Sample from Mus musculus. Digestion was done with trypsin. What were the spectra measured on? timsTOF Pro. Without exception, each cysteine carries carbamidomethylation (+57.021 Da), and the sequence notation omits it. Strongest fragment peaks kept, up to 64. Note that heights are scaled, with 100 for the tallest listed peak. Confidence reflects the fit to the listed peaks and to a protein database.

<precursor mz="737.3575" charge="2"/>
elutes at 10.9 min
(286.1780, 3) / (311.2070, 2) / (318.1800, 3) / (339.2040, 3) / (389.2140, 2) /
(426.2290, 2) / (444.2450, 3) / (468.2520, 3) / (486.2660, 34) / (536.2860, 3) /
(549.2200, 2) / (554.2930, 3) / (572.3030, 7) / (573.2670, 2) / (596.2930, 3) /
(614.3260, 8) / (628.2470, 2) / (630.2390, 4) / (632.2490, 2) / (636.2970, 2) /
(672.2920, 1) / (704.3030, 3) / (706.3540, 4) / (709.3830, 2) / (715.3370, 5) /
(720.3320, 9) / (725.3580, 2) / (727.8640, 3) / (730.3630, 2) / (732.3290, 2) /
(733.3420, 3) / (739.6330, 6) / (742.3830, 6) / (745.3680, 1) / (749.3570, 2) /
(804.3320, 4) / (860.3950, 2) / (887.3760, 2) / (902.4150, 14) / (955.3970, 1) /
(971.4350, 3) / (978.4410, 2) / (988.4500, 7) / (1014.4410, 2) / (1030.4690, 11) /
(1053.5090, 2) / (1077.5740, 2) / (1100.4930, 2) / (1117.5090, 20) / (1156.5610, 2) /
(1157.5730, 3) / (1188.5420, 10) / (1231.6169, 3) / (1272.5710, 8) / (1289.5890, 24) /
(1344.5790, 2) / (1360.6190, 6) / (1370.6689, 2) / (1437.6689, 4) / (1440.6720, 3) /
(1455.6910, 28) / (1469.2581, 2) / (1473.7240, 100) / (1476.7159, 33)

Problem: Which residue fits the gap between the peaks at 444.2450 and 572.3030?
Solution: A difference of 128.0580 is observed; it matches glutamine (Q), residue mass 128.0586.

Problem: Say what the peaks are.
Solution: 318.18 [y3 +GNK]; 389.21 [y4 +A]; 486.27 [y5 +P]; 614.33 [y6 +Q]; 742.38 [y7 +Q]; 902.42 [y8 +C]; 1030.47 [y9 +Q]; 1117.51 [y10 +S]; 1188.54 [y11 +A]; 1289.59 [y12 +T]; 1360.62 [y13 +A]; 286.18 [b3 +LAT]; 444.25 [b5 +AS]; 572.30 [b6 +Q]; 732.33 [b7 +C]; 860.40 [b8 +Q]; 988.45 [b9 +Q]; 725.36 [y7-NH3]; 1272.57 [y12-NH3]; 636.30 [y12-H2O++]; 339.20 [b4-H2O]; 554.29 [b6-H2O]

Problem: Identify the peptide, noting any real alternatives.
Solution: {"LATASQCQQPAGNK": "99%"}

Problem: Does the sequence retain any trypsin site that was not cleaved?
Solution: Missed sites: 0.

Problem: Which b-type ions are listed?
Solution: b3, b5, b6, b7, b8 and b9.

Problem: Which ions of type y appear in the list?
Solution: y3, y4, y5, y6, y7, y8, y9, y10, y11, y12 and y13.